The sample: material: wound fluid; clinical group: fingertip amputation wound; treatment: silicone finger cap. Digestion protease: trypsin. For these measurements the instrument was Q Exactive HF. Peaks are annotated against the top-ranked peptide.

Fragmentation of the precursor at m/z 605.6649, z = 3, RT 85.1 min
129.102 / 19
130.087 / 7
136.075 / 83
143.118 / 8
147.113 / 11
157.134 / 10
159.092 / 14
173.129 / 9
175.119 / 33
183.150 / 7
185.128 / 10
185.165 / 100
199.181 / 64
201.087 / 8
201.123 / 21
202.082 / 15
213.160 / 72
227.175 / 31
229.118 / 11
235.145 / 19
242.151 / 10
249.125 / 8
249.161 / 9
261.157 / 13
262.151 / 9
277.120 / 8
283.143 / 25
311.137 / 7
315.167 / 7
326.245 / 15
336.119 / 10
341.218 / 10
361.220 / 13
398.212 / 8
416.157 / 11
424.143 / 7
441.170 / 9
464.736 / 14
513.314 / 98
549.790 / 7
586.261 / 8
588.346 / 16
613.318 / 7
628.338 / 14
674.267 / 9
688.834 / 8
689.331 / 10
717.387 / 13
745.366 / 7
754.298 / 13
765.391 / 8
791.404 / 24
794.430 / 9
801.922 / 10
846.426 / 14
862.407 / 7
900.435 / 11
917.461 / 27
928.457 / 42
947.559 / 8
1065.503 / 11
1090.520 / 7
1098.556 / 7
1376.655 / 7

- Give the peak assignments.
  175.12 is y1 +R | 513.31 is y4 +PLQ | 628.34 is y5 +D | 791.40 is y6 +Y | 928.46 is y7 +H | 464.74 is y7²⁺ | 1098.56 is y9 +GI | 549.79 is y9²⁺ | 1376.66 is y11 +YD | 688.83 is y11²⁺ | 745.37 is y12²⁺ +I | 801.92 is y13²⁺ +L | 213.16 is b2 +VL | 326.25 is b3 +L | 185.17 is a2 | 199.18 is internal-LL-CO | 227.18 is internal-LL | 242.15 is internal-LQ | 336.12 is internal-YDG | 416.16 is internal-HYD | 136.08 is imm(Y) | 689.33 is y11²⁺ isotope

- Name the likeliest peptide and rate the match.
  VLLIYDGIHYDPLQR - 0.99

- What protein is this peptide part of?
  Ubiquitin thioesterase OTU1 (YOD1, Q5VVQ6), residues 259 to 273.

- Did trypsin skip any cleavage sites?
  No site was missed.